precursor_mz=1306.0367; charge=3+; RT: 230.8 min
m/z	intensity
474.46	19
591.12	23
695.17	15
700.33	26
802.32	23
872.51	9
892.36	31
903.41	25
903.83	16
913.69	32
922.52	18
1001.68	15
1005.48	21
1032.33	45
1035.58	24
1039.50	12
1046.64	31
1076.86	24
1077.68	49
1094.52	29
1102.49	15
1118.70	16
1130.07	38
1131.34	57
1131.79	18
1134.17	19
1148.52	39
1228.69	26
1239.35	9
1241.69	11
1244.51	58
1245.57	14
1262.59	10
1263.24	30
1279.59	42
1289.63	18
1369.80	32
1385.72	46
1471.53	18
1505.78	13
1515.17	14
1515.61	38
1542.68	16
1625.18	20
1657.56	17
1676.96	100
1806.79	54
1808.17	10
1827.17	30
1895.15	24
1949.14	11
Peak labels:
892.36: y8
1005.48: y9 +I
1262.59: y12 +DAA
903.41: y17++
1102.49: y21++
700.33: b6
1244.51: b11
1471.53: b14 +GVA
1542.68: b15 +A
913.69: b18++ +LGL
1385.72: b27++
1131.34: y22++ or b10
1245.57: b11 13C
Assignment: [Gln->pyro-Glu]-QVYLNVGNFLLGVAALGLDAVPIEGFDAAILDAEFGLK (0.90)
PTMs: cyclisation to pyroglutamate on the N-terminus | Elemental formula: C184H283N41O53 | Monoisotopic mass: 3915.0710 Da | Bonds covered: 11 of 37 | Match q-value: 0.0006 | Observed mass: 3915.088 Da

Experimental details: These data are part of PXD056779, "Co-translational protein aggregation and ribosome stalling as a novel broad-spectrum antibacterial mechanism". The sample was prepared from Escherichia coli. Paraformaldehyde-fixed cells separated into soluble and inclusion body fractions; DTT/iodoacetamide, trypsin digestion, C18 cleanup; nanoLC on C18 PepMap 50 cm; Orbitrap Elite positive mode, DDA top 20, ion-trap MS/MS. Recorded for this sample: material: cells. Protease used: trypsin. Instrument of acquisition: LTQ Orbitrap Elite. Fragment masses are of low resolution, good to about 0.5 m/z.